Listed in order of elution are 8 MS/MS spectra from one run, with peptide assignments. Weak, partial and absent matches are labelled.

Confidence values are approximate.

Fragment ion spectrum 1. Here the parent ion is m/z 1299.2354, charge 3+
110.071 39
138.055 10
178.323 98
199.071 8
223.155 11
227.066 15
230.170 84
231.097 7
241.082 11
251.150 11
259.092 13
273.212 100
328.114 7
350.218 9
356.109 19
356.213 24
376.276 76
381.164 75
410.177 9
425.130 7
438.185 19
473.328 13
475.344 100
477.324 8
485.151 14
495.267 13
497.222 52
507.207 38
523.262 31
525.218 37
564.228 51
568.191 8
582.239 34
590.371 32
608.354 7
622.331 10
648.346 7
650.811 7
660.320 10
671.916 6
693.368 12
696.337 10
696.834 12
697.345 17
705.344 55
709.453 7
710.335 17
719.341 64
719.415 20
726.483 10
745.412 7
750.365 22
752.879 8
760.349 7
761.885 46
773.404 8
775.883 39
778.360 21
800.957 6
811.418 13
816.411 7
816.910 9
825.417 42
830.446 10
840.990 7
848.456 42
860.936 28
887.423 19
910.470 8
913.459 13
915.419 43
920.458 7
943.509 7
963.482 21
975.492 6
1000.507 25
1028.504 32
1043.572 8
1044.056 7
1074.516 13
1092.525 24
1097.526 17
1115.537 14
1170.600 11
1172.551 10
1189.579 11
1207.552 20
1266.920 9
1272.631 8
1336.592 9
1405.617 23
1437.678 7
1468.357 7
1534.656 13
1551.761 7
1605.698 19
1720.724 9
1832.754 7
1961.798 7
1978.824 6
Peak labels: {"y1 +K(+229.16)": 376.276, "y2 +V": 475.344, "y3 +D": 590.371, "y4 +E": 719.415, "y5 +E": 848.456, "y6 +D": 963.482, "y7 +E": 1092.525, "y8 +D": 1207.552, "y9 +E": 1336.592, "y5-H2O": 830.446, "y7-H2O": 1074.516, "y10-H3PO4": 1405.617, "y11-H3PO4": 1534.656, "y12-H3PO4": 1605.698, "y13-H3PO4": 1720.724, "y15-H3PO4": 1978.824, "int VHI": 350.218, "int SGQH": 410.177, "immonium H": 110.071, "tag ion": 230.170}
Candidate peptides: {"(+229.16)-C(+45.99)GSGPVHISGQHLVAVEEDAES(+79.97)EDEDEEDVK(+229.16) at M+2": 0.90}
Theoretical neutral mass: 3892.7062 Da; Bond coverage: 9 of 30

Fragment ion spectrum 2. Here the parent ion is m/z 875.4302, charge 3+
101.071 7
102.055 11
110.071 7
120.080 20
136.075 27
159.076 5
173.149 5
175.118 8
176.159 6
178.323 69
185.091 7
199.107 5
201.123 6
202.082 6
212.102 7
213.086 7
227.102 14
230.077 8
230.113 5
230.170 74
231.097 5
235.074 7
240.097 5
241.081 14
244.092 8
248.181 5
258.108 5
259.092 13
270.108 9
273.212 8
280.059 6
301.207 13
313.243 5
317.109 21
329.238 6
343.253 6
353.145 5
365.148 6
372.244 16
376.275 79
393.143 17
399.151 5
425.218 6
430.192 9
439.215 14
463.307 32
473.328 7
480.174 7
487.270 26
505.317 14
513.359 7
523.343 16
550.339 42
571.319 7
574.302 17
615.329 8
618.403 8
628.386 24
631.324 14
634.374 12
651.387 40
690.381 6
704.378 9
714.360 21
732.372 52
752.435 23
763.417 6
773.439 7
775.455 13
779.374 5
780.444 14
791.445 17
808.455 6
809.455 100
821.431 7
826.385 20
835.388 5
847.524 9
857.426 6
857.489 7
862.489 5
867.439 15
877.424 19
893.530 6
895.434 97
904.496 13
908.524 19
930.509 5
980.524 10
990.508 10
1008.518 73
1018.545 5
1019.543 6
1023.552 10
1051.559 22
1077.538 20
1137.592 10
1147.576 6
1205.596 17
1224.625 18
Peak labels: {"y1 +K(+229.16)": 376.275, "y2 +S": 463.307, "y3 +S": 550.339, "y4 +T": 651.387, "y5 +T": 752.435, "y6 +G": 809.455, "y7 +V": 908.524, "y8 +D": 1023.552, "y9 +N": 1137.592, "y10 +S": 1224.625, "b1 +(+229.16)-A": 301.207, "b2 +A": 372.244, "b3 +D": 487.270, "b4 +S": 574.302, "b5 +G": 631.324, "b6 +T": 732.372, "b7 +Y": 895.434, "b8 +I": 1008.518, "y6-H2O": 791.445, "b6-H2O": 714.360, "b7-H2O": 877.424, "b8-H2O": 990.508, "a1": 273.212, "a6": 704.378, "a7": 867.439, "a8": 980.524, "int GT": 159.076, "int LS": 201.123, "int SN": 202.082, "int ND": 230.077, "int SND": 317.109, "int LSND": 430.192, "immonium Q": 101.071, "immonium Y": 136.075, "tag ion": 230.170}
Candidate peptides: {"(+229.16)-AADSGTYIC(+45.99)QLSNDVGTTSSK(+229.16) at M+2": 0.95}
Theoretical neutral mass: 2621.2719 Da; Bond coverage: 18 of 20; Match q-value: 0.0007

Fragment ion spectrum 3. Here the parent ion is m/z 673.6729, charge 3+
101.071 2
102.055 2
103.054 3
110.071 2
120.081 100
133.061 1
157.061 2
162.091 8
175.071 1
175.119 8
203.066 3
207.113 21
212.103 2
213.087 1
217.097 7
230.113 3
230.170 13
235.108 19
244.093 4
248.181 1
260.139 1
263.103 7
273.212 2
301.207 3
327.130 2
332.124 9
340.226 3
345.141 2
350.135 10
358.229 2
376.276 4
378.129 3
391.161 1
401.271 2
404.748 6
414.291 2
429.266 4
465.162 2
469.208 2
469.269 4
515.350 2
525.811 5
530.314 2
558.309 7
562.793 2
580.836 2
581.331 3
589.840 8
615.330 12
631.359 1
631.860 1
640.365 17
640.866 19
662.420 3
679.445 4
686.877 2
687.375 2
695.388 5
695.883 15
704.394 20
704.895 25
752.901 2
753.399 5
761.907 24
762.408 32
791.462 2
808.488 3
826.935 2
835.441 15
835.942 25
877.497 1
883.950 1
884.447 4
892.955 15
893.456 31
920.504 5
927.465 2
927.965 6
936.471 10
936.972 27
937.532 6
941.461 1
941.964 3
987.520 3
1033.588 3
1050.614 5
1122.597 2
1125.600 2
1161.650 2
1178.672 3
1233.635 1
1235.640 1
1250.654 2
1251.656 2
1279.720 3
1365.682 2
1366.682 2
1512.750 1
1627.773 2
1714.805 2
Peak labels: {"y1 +K(+229.16)": 376.276, "y3 +FR": 679.445, "y3++": 340.226, "y4 +E": 808.488, "y4++": 404.748, "y5 +E": 937.532, "y5++": 469.269, "y6 +L": 1050.614, "y6++": 525.811, "b1 +(+229.16)-Q": 358.229, "b4 +NAP": 640.365, "y2-NH3": 515.350, "y3-NH3": 662.420, "y4-NH3": 791.462, "y5-NH3": 920.504, "y6-NH3": 1033.588, "immonium Q": 101.071, "immonium E": 102.055, "immonium F": 120.081, "tag ion": 230.170}
Candidate peptides: {"(+229.16)-QNAPM(+15.99)T(+79.97)LEEFRK(+229.16) at M+1": 0.60, "(+229.16)-QN(+0.98)APM(+15.99)T(+79.97)LEEFRK(+229.16)": 0.05}
The 1 Da shift has two readings: isotope or deamidation.

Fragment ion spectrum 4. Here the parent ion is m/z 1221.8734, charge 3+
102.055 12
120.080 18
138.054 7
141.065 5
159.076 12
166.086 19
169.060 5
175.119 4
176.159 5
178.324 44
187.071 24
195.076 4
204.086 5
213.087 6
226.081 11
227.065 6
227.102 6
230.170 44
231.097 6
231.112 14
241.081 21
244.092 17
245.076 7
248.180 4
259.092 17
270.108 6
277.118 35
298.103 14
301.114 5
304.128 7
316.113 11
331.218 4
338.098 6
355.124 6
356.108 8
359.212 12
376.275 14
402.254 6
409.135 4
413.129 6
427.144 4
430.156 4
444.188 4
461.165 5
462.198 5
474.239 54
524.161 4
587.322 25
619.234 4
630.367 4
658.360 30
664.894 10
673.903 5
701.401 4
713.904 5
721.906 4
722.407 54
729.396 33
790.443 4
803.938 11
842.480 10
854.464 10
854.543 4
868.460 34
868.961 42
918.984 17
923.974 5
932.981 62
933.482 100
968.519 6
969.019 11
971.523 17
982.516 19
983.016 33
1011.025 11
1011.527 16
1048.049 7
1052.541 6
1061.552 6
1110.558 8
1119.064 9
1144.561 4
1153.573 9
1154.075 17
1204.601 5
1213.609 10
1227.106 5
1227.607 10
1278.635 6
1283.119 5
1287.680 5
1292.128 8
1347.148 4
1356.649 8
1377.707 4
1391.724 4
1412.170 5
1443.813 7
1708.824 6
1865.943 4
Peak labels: {"y1 +F": 166.086, "b1 +(+229.16)-E": 359.212, "b2 +D": 474.239, "b3 +L": 587.322, "b4 +A": 658.360, "b5 +A": 729.396, "b6 +L": 842.480, "b7 +E": 971.523, "b8++ +K(+229.16)": 664.894, "b9 +D": 1443.813, "b9++": 722.407, "b10++ +Y": 803.938, "b11++ +E": 868.460, "b12++ +E": 932.981, "b13++ +V": 982.516, "b14++ +G": 1011.025, "b15++ +T": 1061.552, "b16++ +D": 1119.064, "y2-H2O": 277.118, "b12-H2O++": 923.974, "b15-H2O++": 1052.541, "b16-NH3++": 1110.558, "b17-H3PO4++": 1153.573, "b18-H3PO4++": 1227.106, "a1": 331.218, "a4": 630.367, "a5": 701.401, "int EGE-H2O": 298.103, "int NEG": 301.114, "int EGE": 316.113, "int ENEG": 430.156, "immonium E": 102.055, "immonium F": 120.080, "tag ion": 230.170, "b11++ isotope": 868.961, "b12++ isotope": 933.482, "b13++ isotope": 983.016, "b14++ isotope": 1011.527, "b17-H3PO4++ isotope": 1154.075, "b18-H3PO4++ isotope": 1227.607}
Candidate peptides: {"(+229.16)-EDLAALEK(+229.16)DYEEVGTDS(+79.97)FEEENEGEEF at M+2": 0.85, "(+229.16)-EDLAALEK(+229.16)DYEEVGTDS(+79.97)FEEEN(+0.98)EGEEF at M+1": 0.10, "(+229.16)-EDLAALEK(+229.16)DYEEVGT(+79.97)DSFEEENEGEEF at M+2": 0.05}
Theoretical neutral mass: 3660.5810 Da; Bond coverage: 17 of 26; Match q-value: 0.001

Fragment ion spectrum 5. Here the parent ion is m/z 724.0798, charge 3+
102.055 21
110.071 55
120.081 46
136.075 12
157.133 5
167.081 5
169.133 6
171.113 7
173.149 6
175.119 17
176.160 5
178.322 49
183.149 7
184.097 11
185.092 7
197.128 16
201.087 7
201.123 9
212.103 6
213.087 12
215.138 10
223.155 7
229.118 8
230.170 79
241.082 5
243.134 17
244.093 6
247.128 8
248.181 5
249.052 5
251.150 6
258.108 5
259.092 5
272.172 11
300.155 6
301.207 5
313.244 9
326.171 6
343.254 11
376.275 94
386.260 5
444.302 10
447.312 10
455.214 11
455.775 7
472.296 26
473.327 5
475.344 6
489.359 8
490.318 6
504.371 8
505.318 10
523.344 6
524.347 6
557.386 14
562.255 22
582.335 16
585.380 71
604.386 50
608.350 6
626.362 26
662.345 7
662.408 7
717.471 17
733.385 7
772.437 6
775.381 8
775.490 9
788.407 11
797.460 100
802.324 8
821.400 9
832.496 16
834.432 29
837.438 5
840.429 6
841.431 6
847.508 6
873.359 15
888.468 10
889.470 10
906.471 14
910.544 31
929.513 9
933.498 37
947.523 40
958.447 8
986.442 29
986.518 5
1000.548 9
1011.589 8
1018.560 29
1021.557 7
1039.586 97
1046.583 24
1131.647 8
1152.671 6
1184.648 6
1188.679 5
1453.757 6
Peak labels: {"y1 +K(+229.16)": 376.275, "y2 +K(+100.02)": 604.386, "y3 +L": 717.471, "y4 +D": 832.496, "y5 +D": 947.523, "y6 +A": 1018.560, "y7 +L": 1131.647, "b1 +(+229.16)-L": 343.254, "b2 +E": 472.296, "b3 +I": 585.380, "b5 +PD": 797.460, "b6 +L": 910.544, "b7 +E": 1039.586, "b8 +L": 1152.671, "b11 +ADD": 1453.757, "y5-H2O": 929.513, "y6-H2O": 1000.548, "b13-NH3++": 889.470, "a2": 444.302, "a3": 557.386, "a7": 1011.589, "int PD-CO": 185.092, "int DL-CO": 201.123, "int PD": 213.087, "int EI-CO": 215.138, "int DL": 229.118, "int EI": 243.134, "int LAD": 300.155, "int IPD": 326.171, "int EIPD": 455.214, "immonium E": 102.055, "tag ion": 230.170}
Candidate peptides: {"(+229.16)-LEIPDLELADDLK(+100.02)K(+229.16)": 0.90}
Theoretical neutral mass: 2169.2186 Da; Bond coverage: 12 of 13; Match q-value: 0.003

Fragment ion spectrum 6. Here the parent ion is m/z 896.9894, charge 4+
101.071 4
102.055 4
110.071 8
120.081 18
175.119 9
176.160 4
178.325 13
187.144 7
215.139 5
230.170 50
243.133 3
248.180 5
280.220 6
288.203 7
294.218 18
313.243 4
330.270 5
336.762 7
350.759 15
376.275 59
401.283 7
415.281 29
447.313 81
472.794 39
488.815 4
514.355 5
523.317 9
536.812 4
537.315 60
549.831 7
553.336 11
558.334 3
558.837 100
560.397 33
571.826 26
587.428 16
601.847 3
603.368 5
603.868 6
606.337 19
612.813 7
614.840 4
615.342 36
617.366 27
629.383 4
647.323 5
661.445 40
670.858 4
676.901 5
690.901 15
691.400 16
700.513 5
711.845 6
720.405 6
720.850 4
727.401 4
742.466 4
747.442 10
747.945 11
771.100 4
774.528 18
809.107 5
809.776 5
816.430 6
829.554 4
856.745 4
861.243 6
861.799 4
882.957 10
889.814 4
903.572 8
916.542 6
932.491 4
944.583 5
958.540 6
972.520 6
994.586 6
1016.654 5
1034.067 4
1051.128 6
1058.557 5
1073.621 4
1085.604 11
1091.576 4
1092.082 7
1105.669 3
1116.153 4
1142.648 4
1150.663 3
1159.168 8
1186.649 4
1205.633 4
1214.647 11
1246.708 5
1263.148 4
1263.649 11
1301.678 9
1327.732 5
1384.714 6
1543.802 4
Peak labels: {"y1 +K(+229.16)": 376.275, "b2 +(+229.16)-LK(+229.16)": 700.513, "b2++": 350.759, "b3 +E": 829.554, "b3++": 415.281, "b4 +D": 944.583, "b4++": 472.794, "b5 +E": 1073.621, "b5++": 537.315, "immonium E": 102.055, "immonium H": 110.071, "tag ion": 230.170}
Candidate peptides: {"(+229.16)-LK(+229.16)EDEVILYEEEMGNHSK(+229.16)STGEK(+229.16) at M+3": 0.60}

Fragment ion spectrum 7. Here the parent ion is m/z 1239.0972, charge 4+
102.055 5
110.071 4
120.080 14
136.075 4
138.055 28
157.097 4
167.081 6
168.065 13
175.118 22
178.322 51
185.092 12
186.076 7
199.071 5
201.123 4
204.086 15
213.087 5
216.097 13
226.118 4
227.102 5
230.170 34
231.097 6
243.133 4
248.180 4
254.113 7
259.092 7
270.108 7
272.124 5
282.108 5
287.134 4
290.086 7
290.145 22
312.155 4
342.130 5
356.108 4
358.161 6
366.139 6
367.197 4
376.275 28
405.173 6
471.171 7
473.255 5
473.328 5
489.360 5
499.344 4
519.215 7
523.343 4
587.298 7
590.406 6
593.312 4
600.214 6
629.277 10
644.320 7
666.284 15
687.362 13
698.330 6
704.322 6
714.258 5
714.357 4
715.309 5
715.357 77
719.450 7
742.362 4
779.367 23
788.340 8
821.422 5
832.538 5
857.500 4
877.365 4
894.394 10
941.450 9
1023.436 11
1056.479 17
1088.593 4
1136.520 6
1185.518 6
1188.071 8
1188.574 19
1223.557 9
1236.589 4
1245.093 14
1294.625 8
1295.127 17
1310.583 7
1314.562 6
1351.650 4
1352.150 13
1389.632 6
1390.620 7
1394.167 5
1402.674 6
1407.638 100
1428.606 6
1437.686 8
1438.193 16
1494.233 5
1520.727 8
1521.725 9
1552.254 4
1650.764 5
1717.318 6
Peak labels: {"y1 +R": 175.118, "y2 +D": 290.145, "y3 +D": 405.173, "y4 +N": 519.215, "y5 +F": 666.284, "y6 +I": 779.367, "y7 +D": 894.394, "y8 +E": 1023.436, "y9 +I": 1136.520, "y10 +S": 1223.557, "y11 +S": 1310.583, "y12 +P": 1407.638, "y12++": 704.322, "y13 +I": 1520.727, "b2 +(+229.16)-NE": 473.255, "b3 +N": 587.298, "b4 +G": 644.320, "b5 +A": 715.357, "b7 +PE": 941.450, "b8 +D": 1056.479, "b9 +E": 1185.518, "b10 +E": 1314.562, "b11 +N": 1428.606, "b17++": 1188.071, "b18++ +N": 1245.093, "b19++ +V": 1294.625, "b20++ +N": 1351.650, "b22++ +TA": 1437.686, "b23++ +L": 1494.233, "y7-NH3": 877.365, "y12-H2O": 1389.632, "y12-NH3": 1390.620, "b5-NH3": 698.330, "b18-NH3++": 1236.589, "a5": 687.362, "int PS-CO": 157.097, "int PS-H2O": 167.081, "int PS": 185.092, "int SI": 201.123, "int NT": 216.097, "int GAP": 226.118, "int PE": 227.102, "int EE-CO": 231.097, "int IE": 243.133, "int PSS-H2O": 254.113, "int EE": 259.092, "int PSS": 272.124, "int NTA": 287.134, "int PED": 342.130, "int IED": 358.161, "int PEDE": 471.171, "int PEDEE": 600.214, "int PSSIED": 629.277, "int PEDEEN": 714.258, "immonium E": 102.055, "immonium F": 120.080, "tag ion": 230.170, "b17++ isotope": 1188.574, "b19++ isotope": 1295.127, "b20++ isotope": 1352.150, "b22++ isotope": 1438.193, "y13 isotope": 1521.725}
Candidate peptides: {"(+229.16)-NENGAPEDEENFEEAIK(+229.16)NVNTALNTTQIPSSIEDIFNDDR at M+2": 0.60, "(+229.16)-NENGAPEDEENFEEAIK(+229.16)NVNTALN(+0.98)TTQIPSSIEDIFNDDR at M+1": 0.15, "(+229.16)-NENGAPEDEENFEEAIK(+229.16)NVN(+0.98)TALNTTQIPSSIEDIFNDDR at M+1": 0.15}
The 1 Da shift has two readings: isotope or deamidation.

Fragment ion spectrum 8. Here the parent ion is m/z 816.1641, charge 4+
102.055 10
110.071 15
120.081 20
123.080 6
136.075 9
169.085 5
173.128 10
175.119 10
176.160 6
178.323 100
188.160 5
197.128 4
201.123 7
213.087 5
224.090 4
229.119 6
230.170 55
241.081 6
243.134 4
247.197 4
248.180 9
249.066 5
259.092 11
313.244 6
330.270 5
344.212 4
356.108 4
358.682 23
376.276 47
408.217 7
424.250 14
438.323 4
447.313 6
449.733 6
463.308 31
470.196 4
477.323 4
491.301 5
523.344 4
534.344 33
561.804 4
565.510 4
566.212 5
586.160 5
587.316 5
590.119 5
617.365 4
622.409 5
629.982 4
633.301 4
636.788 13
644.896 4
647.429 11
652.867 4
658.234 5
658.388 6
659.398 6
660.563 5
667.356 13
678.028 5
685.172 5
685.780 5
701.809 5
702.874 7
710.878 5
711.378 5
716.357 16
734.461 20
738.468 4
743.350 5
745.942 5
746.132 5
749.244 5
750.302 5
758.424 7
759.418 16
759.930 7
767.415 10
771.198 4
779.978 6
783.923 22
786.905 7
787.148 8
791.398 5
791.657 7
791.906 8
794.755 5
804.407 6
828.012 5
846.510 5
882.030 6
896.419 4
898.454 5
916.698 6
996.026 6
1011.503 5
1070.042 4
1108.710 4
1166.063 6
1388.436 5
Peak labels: {"y1 +K(+229.16)": 376.276, "y2 +S": 463.308, "y3 +A": 534.344, "y4 +L": 647.429, "y5 +S": 734.461, "b2 +(+229.16)-GH": 424.250, "b3 +Y": 587.316, "b4 +E": 716.357, "b4++": 358.682, "b5++ +V": 408.217, "b10++": 685.780, "b11++ +E": 750.302, "b6-H3PO4": 898.454, "b6-H3PO4++": 449.733, "b10-H3PO4++": 636.788, "immonium E": 102.055, "immonium H": 110.071, "immonium Y": 136.075, "tag ion": 230.170}
Candidate peptides: {"(+229.16)-GHYEVT(+79.97)GSDDEAGK(+229.16)LQGSGVSLASK(+229.16) at M+2": 0.75, "(+229.16)-GHYEVT(+79.97)GSDDEAGK(+229.16)LQ(+0.98)GSGVSLASK(+229.16) at M+1": 0.10, "(+229.16)-GHYEVTGS(+79.97)DDEAGK(+229.16)LQGSGVSLASK(+229.16) at M+2": 0.10}

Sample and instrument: The sample was prepared from Mus musculus. Recorded for this sample: strain: C57BL/6J; material: quadriceps muscle; extract: TiO2 phosphopeptide enrichment (acetyl-lysine flow-through); sex: female; mixed groups: young, aged, aged + Corylin, pooled reference. For digestion, trypsin was used. The instrument in this experiment was Orbitrap Fusion Lumos.